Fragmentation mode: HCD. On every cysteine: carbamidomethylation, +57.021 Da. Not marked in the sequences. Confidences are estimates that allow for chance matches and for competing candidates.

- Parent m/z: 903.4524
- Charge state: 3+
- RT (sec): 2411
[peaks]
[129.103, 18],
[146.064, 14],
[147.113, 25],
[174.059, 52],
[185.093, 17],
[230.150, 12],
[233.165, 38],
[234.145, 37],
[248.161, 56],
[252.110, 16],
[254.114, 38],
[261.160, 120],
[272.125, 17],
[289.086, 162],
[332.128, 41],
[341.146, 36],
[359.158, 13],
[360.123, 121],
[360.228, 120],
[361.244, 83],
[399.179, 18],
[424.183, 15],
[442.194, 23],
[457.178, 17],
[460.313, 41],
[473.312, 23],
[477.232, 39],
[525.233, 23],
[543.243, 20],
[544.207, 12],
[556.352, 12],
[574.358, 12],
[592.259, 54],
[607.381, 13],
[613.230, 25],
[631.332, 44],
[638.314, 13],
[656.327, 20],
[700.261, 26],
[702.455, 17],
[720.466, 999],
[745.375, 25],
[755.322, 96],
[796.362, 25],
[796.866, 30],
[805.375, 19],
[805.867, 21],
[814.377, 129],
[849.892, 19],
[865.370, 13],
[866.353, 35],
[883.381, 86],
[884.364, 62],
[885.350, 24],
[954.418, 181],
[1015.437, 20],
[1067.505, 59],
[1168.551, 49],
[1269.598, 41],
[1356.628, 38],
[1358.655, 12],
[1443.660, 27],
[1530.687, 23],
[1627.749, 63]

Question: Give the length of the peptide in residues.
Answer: Residue count: 25.

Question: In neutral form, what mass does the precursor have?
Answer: 2707.335 Da, from (m/z − 1.00728) × 3.

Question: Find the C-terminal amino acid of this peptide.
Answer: K = lysine.

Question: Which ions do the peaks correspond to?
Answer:
* 147.113 = y1
* 234.145 = y2
* 477.232 = y4
* 592.259 = y5
* 755.322 = y6
* 883.381 = y7
* 442.194 = y7^2
* 954.418 = y8
* 1067.505 = y9
* 1168.551 = y10
* 1269.598 = y11
* 1356.628 = y12
* 1443.660 = y13
* 1530.687 = y14
* 1627.749 = y15
* 814.377 = y15^2
* 849.892 = y16^2
* 129.103 = y1-H2O
* 865.370 = y7-H2O
* 866.353 = y7-NH3
* 805.375 = y15-H2O^2
* 805.867 = y15-NH3^2
* 254.114 = int(PSS-H2O)
* 272.125 = int(PSS)
* 359.158 = int(PSSS)

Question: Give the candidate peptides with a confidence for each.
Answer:
* RAVPVLKMDAPSSSTTLAQYDNESK - fairly high

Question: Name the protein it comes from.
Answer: Cytoplasmic tyrosine-protein kinase BMX (BMX, P51813), residues 175 to 199.

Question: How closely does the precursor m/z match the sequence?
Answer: We calculate m/z 903.4568, so the error is -4.9 ppm.